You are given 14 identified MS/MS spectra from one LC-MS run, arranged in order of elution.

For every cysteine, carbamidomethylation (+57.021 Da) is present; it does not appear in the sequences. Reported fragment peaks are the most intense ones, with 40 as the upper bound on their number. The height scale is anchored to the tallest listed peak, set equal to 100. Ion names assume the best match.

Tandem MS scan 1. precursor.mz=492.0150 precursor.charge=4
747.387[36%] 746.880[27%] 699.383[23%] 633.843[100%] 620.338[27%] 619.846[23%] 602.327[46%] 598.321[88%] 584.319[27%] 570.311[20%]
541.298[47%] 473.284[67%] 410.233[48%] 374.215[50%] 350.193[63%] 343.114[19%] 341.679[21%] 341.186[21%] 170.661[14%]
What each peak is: 374.215 = y3, 473.284 = y4, 602.327 = y5, 699.383 = y6, 350.193 = y6^2, 410.233 = b7^2, 541.298 = b9^2, 598.321 = b11^2, 633.843 = b12^2, 746.880 = b14^2, 584.319 = y5-H2O, 341.186 = y6-H2O^2, 341.679 = y6-NH3^2, 747.387 = b14^2 isotope
Rank 1: RVNAQLHYVGGAPEVAQR (very likely, 90%)
Molecular formula: C85H137N29O25 | Bonds covered: 7 of 17 | Measured neutral mass: 1964.031 Da | Stretches of unproven order: R1-H7, Y8-V9, A16-R18

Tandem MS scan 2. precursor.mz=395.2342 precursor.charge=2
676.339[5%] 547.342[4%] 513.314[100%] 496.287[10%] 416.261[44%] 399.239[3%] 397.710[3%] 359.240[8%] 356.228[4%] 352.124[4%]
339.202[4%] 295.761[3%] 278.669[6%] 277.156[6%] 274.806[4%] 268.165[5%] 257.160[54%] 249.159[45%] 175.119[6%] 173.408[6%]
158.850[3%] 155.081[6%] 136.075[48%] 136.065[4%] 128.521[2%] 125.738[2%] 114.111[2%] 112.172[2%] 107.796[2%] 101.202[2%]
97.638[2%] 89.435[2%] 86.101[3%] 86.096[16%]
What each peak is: 175.119 = y1, 359.240 = y3, 416.261 = y4, 513.314 = y5, 257.160 = y5^2, 277.156 = b2, 399.239 = y4-NH3, 496.287 = y5-NH3, 249.159 = a2, 155.081 = internal PG, 268.165 = internal LPG, 339.202 = internal PGIA, 86.096 = L/I immonium, 136.075 = Y immonium
Rank 1: YLPGIAR (very likely, 95%)
Molecular formula: C37H60N10O9 | Bonds covered: 4 of 6 | Measured neutral mass: 788.454 Da | Stretches of unproven order: Y1-L2, I5-A6

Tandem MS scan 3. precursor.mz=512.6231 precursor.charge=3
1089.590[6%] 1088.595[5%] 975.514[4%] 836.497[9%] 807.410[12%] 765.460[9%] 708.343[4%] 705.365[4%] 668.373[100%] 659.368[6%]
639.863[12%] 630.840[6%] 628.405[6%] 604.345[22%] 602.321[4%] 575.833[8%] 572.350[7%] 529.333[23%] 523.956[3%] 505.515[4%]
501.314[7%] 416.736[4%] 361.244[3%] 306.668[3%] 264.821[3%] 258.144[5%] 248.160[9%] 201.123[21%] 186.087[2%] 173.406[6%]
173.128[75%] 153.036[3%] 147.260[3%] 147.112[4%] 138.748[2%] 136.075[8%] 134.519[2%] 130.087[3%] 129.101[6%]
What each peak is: 147.112 = y1, 248.160 = y2, 361.244 = y3, 529.333 = y5, 628.405 = y6, 765.460 = y7, 836.497 = y8, 575.833 = y12^2, 604.345 = y13^2, 639.863 = y14^2, 668.373 = y15^2, 201.123 = b2, 258.144 = b3, 129.101 = y1-H2O, 130.087 = y1-NH3, 659.368 = y15-H2O^2, 173.128 = a2, 186.087 = internal GAG
Rank 1: TVGAGGGSIAHVPALTK (near certain, 99%)
Molecular formula: C67H114N20O21 | Bonds covered: 11 of 16 | Measured neutral mass: 1534.847 Da | Stretches of unproven order: T1-V2, G6-I9, P13-A14

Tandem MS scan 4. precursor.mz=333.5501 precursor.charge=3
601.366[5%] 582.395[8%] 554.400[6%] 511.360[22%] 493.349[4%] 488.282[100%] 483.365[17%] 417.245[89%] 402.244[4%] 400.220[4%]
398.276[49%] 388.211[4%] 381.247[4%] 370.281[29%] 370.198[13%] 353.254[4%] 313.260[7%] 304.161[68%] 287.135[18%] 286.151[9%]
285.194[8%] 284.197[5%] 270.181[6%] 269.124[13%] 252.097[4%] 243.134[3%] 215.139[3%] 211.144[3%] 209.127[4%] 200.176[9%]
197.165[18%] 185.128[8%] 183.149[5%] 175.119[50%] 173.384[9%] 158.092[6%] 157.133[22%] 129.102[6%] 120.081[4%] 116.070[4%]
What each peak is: 175.119 = y1, 304.161 = y2, 417.245 = y3, 209.127 = y3^2, 488.282 = y4, 601.366 = y5, 285.194 = b3, 398.276 = b4, 511.360 = b5, 582.395 = b6, 158.092 = y1-NH3, 286.151 = y2-H2O, 287.135 = y2-NH3, 400.220 = y3-NH3, 211.144 = b2-NH3, 381.247 = b4-NH3, 493.349 = b5-H2O, 200.176 = a2, 370.281 = a4, 483.365 = a5, 554.400 = a6, 157.133 = internal LA-CO, 185.128 = internal LA, 215.139 = internal IE-CO, 243.134 = internal IE, 270.181 = internal VGL, 284.197 = internal GLL
Rank 1: KVGLLAIER (near certain, 99%)
Molecular formula: C45H83N13O12 | Bonds covered: 6 of 8 | Measured neutral mass: 997.628 Da | Stretches of unproven order: K1-G3

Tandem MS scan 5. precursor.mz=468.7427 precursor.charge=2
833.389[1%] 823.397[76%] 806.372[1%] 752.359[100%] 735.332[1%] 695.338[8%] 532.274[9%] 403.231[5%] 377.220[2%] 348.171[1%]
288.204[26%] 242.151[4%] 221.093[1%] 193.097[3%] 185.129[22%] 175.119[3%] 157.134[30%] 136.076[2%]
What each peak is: 175.119 = y1, 288.204 = y2, 403.231 = y3, 532.274 = y4, 695.338 = y5, 348.171 = y5^2, 752.359 = y6, 823.397 = y7, 185.129 = b2, 242.151 = b3, 735.332 = y6-NH3, 806.372 = y7-NH3, 157.134 = a2, 193.097 = internal GY-CO, 221.093 = internal GY, 136.076 = Y immonium
Rank 1: IAGYEDLR (near certain, 99%)
Molecular formula: C41H65N11O14 | Bonds covered: 7 of 7 | Measured neutral mass: 935.471 Da | Stretches of unproven order: none

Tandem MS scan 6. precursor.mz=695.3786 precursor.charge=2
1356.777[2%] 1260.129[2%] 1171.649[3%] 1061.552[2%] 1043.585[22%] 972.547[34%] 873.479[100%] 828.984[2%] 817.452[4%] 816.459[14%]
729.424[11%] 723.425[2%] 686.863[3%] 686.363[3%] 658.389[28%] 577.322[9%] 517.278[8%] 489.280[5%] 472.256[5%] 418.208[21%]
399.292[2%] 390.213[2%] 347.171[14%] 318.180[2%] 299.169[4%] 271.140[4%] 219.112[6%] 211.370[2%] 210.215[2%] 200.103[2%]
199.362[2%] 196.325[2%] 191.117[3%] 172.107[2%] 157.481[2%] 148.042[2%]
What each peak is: 658.389 = y6, 729.424 = y7, 816.459 = y8, 873.479 = y9, 972.547 = y10, 1043.585 = y11, 1171.649 = y12, 219.112 = b2, 347.171 = b3, 418.208 = b4, 517.278 = b5, 577.322 = y12-H2O^2, 191.117 = a2, 390.213 = a4, 489.280 = a5, 686.863 = precursor-NH3^2, 172.107 = internal AQ-CO, 200.103 = internal AQ, 271.140 = internal AQA, 299.169 = internal QAV
Rank 1: FAQAVGSAPSSVIR (near certain, 99%)
Molecular formula: C61H100N18O19 | Bonds covered: 7 of 13 | Measured neutral mass: 1388.743 Da | Stretches of unproven order: F1-A2, P9-R14

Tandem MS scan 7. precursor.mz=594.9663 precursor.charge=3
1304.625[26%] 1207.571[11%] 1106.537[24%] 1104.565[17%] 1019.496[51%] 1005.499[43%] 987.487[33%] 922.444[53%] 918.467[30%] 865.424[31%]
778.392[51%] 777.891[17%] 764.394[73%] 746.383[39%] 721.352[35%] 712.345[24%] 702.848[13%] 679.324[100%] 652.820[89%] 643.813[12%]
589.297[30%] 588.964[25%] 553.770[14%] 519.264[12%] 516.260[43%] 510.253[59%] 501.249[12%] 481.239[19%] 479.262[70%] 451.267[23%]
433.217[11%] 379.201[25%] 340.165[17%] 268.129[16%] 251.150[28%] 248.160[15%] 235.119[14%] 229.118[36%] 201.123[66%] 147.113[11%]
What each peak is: 147.113 = y1, 248.160 = y2, 379.201 = y3, 516.260 = y4, 679.324 = y5, 340.165 = y5^2, 778.392 = y6, 865.424 = y7, 433.217 = y7^2, 922.444 = y8, 1019.496 = y9, 510.253 = y9^2, 1106.537 = y10, 553.770 = y10^2, 1207.571 = y11, 1304.625 = y12, 652.820 = y12^2, 721.352 = y13^2, 777.891 = y14^2, 229.118 = b2, 479.262 = b4, 764.394 = b7, 918.467 = b9, 1005.499 = b10, 1104.565 = b11, 702.848 = b13^2, 501.249 = y9-H2O^2, 643.813 = y12-H2O^2, 712.345 = y13-H2O^2, 746.383 = b7-H2O, 987.487 = b10-H2O, 201.123 = a2, 451.267 = a4, 588.964 = precursor-H2O^3, 589.297 = precursor-NH3^3, 235.119 = internal HP, 251.150 = internal LH
Rank 1: DILHPTSPGSVYHMTK (near certain, 99%)
Molecular formula: C79H123N21O24S | Bonds covered: 14 of 15 | Measured neutral mass: 1781.877 Da | Stretches of unproven order: D1-I2

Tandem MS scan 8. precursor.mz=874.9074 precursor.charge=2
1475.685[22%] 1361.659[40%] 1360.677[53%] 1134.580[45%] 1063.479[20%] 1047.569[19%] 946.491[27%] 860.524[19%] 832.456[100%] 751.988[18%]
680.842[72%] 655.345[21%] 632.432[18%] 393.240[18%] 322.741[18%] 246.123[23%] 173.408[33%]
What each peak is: 832.456 = y8, 946.491 = y9, 1134.580 = y11, 1360.677 = y13, 680.842 = y13^2, 246.123 = a2
Rank 1: SWDPESTNPTTTLGSR (very likely, 90%)
Molecular formula: C73H113N21O29 | Bonds covered: 4 of 15 | Measured neutral mass: 1747.800 Da | Stretches of unproven order: S1-D3, P4-E5, S6-T7, P9-R16

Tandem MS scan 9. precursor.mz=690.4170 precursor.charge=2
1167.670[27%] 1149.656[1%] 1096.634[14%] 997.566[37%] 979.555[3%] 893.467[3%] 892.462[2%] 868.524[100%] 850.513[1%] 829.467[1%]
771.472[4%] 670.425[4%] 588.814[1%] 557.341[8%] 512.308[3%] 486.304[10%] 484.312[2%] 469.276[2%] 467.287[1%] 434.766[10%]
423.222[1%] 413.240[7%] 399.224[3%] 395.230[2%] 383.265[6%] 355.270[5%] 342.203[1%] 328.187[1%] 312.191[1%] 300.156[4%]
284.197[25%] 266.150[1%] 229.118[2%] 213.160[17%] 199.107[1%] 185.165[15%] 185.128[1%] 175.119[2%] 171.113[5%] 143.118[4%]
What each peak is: 175.119 = y1, 486.304 = y4, 557.341 = y5, 670.425 = y6, 771.472 = y7, 868.524 = y8, 434.766 = y8^2, 997.566 = y9, 1096.634 = y10, 1167.670 = y11, 213.160 = b2, 284.197 = b3, 383.265 = b4, 512.308 = b5, 469.276 = y4-NH3, 850.513 = y8-H2O, 979.555 = y9-H2O, 1149.656 = y11-H2O, 185.165 = a2, 355.270 = a4, 484.312 = a5, 143.118 = internal AV-CO, 171.113 = internal AV, 185.128 = internal IA, 199.107 = internal PT, 229.118 = internal VE, 300.156 = internal AVE, 312.191 = internal PTL, 413.240 = internal IAVE
Rank 1: VIAVEPTLAPTIR (near certain, 99%)
Molecular formula: C63H110N16O18 | Bonds covered: 9 of 12 | Measured neutral mass: 1378.819 Da | Stretches of unproven order: V1-I2, P10-I12

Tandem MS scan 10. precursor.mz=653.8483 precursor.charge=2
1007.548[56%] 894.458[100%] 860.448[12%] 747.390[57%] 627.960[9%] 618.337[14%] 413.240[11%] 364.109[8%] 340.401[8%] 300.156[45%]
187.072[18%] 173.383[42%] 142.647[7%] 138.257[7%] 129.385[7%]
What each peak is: 747.390 = y7, 894.458 = y8, 1007.548 = y9, 187.072 = b2, 300.156 = b3, 413.240 = b4
Rank 1: GEILFDGVDLTK (very likely, 90%)
Molecular formula: C59H95N13O20 | Bonds covered: 4 of 11 | Measured neutral mass: 1305.682 Da | Stretches of unproven order: G1-E2, D6-K12

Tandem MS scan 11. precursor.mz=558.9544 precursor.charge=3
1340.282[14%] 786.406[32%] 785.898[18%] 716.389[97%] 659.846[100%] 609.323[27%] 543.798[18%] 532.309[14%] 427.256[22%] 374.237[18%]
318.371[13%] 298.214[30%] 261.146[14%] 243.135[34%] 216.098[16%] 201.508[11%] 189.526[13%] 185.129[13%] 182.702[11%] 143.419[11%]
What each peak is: 543.798 = y9^2, 609.323 = y10^2, 659.846 = y11^2, 716.389 = y12^2, 216.098 = a2, 185.129 = internal IA, 243.135 = internal EL, 427.256 = internal IAEI
Rank 1: NELTMIAEIAERER (very likely, 90%)
Molecular formula: C69H119N21O25S | Bonds covered: 4 of 13 | Measured neutral mass: 1673.841 Da | Stretches of unproven order: N1-E2, I6-R14

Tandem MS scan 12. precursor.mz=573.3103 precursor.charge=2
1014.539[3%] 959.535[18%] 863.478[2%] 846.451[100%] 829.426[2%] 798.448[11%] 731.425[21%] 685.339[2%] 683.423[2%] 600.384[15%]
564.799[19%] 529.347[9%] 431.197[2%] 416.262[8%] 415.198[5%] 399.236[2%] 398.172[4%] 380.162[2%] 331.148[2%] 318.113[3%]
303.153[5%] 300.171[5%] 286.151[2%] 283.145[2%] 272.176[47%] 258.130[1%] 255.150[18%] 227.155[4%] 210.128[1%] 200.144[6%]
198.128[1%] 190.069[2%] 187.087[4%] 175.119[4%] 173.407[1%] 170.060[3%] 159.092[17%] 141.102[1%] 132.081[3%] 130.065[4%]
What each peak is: 175.119 = y1, 416.262 = y3, 529.347 = y4, 600.384 = y5, 731.425 = y6, 846.451 = y7, 959.535 = y8, 300.171 = b2, 415.198 = b3, 286.151 = y2-NH3, 399.236 = y3-NH3, 829.426 = y7-NH3, 272.176 = a2, 564.799 = precursor-NH3^2, 318.113 = internal DMA, 431.197 = internal IDMA, 159.092 = W immonium
Rank 1: WIDMAILQR (near certain, 99%)
Molecular formula: C52H84N14O13S | Bonds covered: 7 of 8 | Measured neutral mass: 1144.606 Da | Stretches of unproven order: L7-Q8

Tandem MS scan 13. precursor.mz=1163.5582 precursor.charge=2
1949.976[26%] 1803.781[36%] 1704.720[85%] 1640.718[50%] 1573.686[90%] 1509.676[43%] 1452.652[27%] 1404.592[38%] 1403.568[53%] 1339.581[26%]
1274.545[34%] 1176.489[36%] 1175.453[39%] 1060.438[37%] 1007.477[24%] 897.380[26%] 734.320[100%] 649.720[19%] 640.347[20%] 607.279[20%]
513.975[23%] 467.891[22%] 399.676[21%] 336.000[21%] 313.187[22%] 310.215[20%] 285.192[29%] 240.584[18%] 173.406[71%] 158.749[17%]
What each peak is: 734.320 = y6, 897.380 = y7, 1060.438 = y8, 1175.453 = y9, 1274.545 = y10, 1403.568 = y11, 1573.686 = y13, 1704.720 = y14, 1803.781 = y15, 1007.477 = y17^2, 313.187 = b4, 1339.581 = y11-CH4SO, 1640.718 = y14-CH4SO, 285.192 = a4, 310.215 = internal PIV
Rank 1: AAGLPIVMGLEVDYYPEAM(+15.99)DR (near certain, 99%)
Molecular formula: C103H160N24O33S2 | Bonds covered: 10 of 20 | Measured neutral mass: 2325.102 Da | Stretches of unproven order: A1-L4, P5-I6, G9-L10, P16-R21

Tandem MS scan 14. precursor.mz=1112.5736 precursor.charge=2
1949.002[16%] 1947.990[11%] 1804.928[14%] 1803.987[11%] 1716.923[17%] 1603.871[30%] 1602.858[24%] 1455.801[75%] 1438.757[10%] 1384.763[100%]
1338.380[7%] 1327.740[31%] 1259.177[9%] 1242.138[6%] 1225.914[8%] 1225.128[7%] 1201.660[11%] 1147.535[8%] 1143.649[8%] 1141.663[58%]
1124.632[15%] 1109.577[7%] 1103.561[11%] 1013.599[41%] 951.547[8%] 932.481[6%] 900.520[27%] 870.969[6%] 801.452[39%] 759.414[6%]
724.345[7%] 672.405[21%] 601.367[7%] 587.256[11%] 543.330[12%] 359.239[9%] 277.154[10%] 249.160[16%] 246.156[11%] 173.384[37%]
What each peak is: 246.156 = y2, 359.239 = y3, 601.367 = y5, 672.405 = y6, 801.452 = y7, 900.520 = y8, 1013.599 = y9, 1141.663 = y10, 1327.740 = y11, 1384.763 = y12, 1455.801 = y13, 1602.858 = y14, 1716.923 = y15, 1947.990 = y18, 277.154 = b2, 1124.632 = y10-NH3, 1438.757 = y13-NH3, 249.160 = a2, 1103.561 = precursor-H2O^2, 1603.871 = y14 isotope, 1949.002 = y18 isotope
Rank 1: YIGSSNFAGWQLVEAELLAR (near certain, 99%)
Molecular formula: C102H154N26O30 | Bonds covered: 14 of 19 | Measured neutral mass: 2223.133 Da | Stretches of unproven order: Y1-I2, G3-S5, E16-L17, A19-R20

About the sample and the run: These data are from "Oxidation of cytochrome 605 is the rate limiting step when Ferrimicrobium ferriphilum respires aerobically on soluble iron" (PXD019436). Material from Ferrimicrobium acidiphilum DSM 19497 was analysed. The sample: strain: DSM 19497; material: cells. Cleaved with trypsin. Measured on Orbitrap Fusion (HCD).